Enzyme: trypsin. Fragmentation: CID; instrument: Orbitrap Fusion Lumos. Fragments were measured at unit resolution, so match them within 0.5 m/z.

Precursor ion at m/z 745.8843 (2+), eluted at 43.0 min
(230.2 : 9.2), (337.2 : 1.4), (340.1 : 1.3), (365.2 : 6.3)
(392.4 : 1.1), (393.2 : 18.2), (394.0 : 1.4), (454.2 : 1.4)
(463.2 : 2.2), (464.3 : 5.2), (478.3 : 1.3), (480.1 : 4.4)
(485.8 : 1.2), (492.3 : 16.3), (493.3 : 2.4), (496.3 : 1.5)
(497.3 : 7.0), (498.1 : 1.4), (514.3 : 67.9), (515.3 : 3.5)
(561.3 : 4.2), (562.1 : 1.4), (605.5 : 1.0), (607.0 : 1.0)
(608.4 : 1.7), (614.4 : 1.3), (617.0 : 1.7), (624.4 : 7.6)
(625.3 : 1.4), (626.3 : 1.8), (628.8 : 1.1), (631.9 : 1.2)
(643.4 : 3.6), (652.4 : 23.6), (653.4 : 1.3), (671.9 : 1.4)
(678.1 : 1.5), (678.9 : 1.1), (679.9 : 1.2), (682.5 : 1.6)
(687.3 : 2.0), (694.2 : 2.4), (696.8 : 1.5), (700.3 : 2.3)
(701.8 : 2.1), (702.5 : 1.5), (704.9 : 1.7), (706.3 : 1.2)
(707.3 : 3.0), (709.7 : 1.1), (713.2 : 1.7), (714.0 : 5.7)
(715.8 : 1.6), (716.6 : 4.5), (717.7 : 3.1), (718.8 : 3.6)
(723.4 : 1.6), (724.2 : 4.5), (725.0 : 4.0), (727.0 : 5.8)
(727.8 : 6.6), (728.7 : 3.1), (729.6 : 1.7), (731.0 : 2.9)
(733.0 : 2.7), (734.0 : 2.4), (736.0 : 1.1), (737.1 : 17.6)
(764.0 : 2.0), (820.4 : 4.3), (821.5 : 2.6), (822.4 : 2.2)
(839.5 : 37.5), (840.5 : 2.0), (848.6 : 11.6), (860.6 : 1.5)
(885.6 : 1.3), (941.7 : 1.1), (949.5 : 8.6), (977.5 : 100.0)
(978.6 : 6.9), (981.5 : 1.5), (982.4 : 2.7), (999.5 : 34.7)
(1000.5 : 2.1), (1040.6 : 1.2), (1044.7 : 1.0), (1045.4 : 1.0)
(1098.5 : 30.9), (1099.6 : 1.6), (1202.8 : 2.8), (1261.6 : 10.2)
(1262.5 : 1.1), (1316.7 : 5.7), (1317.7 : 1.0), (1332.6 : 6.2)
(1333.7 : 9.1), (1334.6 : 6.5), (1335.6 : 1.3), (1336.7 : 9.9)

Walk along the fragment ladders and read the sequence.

Precursor m/z = 745.8843, charge = 2+, neutral mass = 1489.754 Da.

y ladder (C-terminus first), start = water + proton (19.018):
y(n) 514.3: +495.3 = a gap (residues unknown)
y(n) 643.4: +129.1 = E
y(n) 839.5: +196.1 = a gap that fits P + V (order open)
y(n) 999.5: +160.0 = C(+57.02)
y(n) 1098.5: +99.0 = V
Interval from the last y ion to the full peptide (MH+): 392.3 = Y with the terminal +229.16

The b-ion series, read from the N-terminus, with a start of 1.007 (one proton):
b1 393.2: +392.2 = Y with the terminal +229.16
b2 492.3: +99.1 = V
b3 652.4: +160.1 = C(+57.02)
b5 848.6: +196.2 = a gap that fits P + V (order open)
b6 977.5: +128.9 = E
b8 1202.8: +225.3 = a gap that fits P + Q (order open)
b9 1316.7: +113.9 = N
Difference between MH+ less water and the last b ion: 156.1 = R

Result: (+229.16)-YVC(+57.02){196.2}E{225.3}NR, incomplete where a mass is shown.

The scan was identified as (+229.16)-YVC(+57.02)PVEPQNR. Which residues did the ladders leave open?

- PV: calculated 196.121, observed 196.2
- PQ: calculated 225.111, observed 225.3
The peptide's calculated mass is 1489.755 Da.

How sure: almost certain
Explained peaks: 365.2 [a1+], 393.2 [b1+], 464.3 [a2+], 492.3 [b2+], 493.3 [b2+ isotope], 497.3 [y4-NH3+], 498.1 [y4-NH3+ isotope], 514.3 [y4+], 515.3 [y4+ isotope], 624.4 [a3+], 643.4 [y5+], 652.4 [b3+], 653.4 [b3+ isotope], 737.1 [p-H2O++], 839.5 [y7+], 840.5 [y7+ isotope], 848.6 [b5+], 949.5 [a6+], 977.5 [b6+], 978.6 [b6+ isotope], 982.4 [y8-NH3+], 999.5 [y8+], 1000.5 [y8+ isotope], 1098.5 [y9+], 1099.6 [y9+ isotope], 1202.8 [b8+], 1316.7 [b9+], 1317.7 [b9+ isotope]